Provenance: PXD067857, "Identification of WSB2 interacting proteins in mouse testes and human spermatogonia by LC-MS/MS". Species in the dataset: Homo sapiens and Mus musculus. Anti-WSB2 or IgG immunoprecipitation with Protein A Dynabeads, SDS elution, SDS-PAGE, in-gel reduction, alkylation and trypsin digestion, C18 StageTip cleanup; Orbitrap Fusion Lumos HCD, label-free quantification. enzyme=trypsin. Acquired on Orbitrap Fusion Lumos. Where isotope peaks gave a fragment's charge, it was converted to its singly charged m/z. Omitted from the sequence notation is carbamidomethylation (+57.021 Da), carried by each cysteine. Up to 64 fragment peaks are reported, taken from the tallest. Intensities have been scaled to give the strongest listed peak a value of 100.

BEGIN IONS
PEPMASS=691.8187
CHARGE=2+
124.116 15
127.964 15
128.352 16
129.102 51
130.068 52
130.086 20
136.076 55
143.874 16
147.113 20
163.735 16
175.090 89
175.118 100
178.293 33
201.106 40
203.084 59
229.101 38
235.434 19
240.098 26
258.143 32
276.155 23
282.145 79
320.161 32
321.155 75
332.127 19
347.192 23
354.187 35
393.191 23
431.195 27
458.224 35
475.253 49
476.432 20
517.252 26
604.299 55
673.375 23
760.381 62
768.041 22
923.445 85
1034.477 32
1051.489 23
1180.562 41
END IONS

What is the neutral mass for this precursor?
Multiplying (m/z − 1.00728) by 2 gives a neutral mass of 1381.623 Da.

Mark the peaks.
147.113 y1+, 276.155 y2+, 347.192 y3+, 475.253 y4+, 604.299 y5+, 760.381 y6+, 923.445 y7+, 203.084 b2+, 332.127 b3+, 129.102 y1-H2O+, 130.086 y1-NH3+, 258.143 y2-H2O+, 458.224 y4-NH3+, 1034.477 y8-NH3+, 517.252 y8-H2O++, 175.090 a2+, 320.161 internal YK[Formyl], 136.076 Y immonium

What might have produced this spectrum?
#1 MAEQYK[Formyl]EQAEK (90%)

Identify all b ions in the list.
b2 and b3.